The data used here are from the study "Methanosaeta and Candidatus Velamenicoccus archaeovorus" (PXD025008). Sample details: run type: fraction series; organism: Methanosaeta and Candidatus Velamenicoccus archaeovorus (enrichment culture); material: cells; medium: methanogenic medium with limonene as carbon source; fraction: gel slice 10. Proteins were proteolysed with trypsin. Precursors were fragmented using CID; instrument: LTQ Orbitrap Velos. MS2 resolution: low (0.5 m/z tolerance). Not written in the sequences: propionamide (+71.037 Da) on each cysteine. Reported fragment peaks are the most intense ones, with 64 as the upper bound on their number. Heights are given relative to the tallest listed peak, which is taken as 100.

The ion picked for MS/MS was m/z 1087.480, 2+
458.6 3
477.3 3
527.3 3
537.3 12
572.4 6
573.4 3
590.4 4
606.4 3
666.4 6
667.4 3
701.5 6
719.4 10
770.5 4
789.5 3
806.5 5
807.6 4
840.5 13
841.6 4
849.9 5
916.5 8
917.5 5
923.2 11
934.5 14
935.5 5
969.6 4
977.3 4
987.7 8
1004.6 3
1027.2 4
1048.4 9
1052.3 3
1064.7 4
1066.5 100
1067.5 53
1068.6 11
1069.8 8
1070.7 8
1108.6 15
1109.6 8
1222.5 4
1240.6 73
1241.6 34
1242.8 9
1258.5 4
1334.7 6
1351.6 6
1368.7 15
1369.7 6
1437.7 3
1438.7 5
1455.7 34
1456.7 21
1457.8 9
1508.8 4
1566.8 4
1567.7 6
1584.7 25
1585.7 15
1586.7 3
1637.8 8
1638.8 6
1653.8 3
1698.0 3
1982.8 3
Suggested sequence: SLEFIESQCPECEGGTFR 99%
Formula: C92H140N24O33S2; Monoisotopic mass: 2172.9456 Da; Intensity explained: 85%; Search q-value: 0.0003; Order not fixed by the main ion series: S1-L2, G14-R18
Interpreted peaks: b4+ at 477.3 | y5+ at 537.3 | b5-H2O+ at 572.4 | b5+ at 590.4 | y6+ at 666.4 | y6+ isotope at 667.4 | b6-H2O+ at 701.5 | b6+ at 719.4 | b7+ at 806.5 | y7+ at 840.5 | y7+ isotope at 841.6 | b8-H2O+ at 916.5 | y15++ at 923.2 | b8+ at 934.5 | b8+ isotope at 935.5 | y8+ at 969.6 | y16++ at 987.7 | y9-H2O+ at 1048.4 | y9+ at 1066.5 | y9+ isotope at 1067.5 | b9+ at 1108.6 | b9+ isotope at 1109.6 | y10-H2O+ at 1222.5 | y10+ at 1240.6 | y10+ isotope at 1241.6 | b11+ at 1334.7 | y11-NH3+ at 1351.6 | y11+ at 1368.7 | y11+ isotope at 1369.7 | y12-H2O+ at 1437.7 | y12-NH3+ at 1438.7 | y12+ at 1455.7 | y12+ isotope at 1456.7 | b12+ at 1508.8 | y13-H2O+ at 1566.8 | y13-NH3+ at 1567.7 | y13+ at 1584.7 | y13+ isotope at 1585.7 | b13+ at 1637.8 | b13+ isotope at 1638.8 | y14+ at 1698.0